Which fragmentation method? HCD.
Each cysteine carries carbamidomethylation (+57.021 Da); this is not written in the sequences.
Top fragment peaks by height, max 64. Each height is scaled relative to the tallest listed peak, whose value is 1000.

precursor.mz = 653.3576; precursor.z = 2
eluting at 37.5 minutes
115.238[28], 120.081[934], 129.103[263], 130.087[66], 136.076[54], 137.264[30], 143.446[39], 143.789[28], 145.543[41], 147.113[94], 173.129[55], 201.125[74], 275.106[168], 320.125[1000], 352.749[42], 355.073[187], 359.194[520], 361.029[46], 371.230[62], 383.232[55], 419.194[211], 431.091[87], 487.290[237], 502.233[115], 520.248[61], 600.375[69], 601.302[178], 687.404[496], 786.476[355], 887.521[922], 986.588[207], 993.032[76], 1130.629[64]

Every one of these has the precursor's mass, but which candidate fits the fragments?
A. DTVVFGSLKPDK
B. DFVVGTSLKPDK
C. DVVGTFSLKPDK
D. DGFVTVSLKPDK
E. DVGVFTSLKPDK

The answer is DGFVTVSLKPDK, option D.

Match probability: 99%
Assignments: 147.11: y1 | 359.19: y3 | 487.29: y4 | 600.38: y5 | 687.40: y6 | 786.48: y7 | 887.52: y8 | 986.59: y9 | 320.13: b3 | 419.19: b4 | 129.10: y1-H2O | 130.09: y1-NH3 | 502.23: b5-H2O | 601.30: b6-H2O | 173.13: int. VT-CO | 201.13: int. VT | 120.08: imm F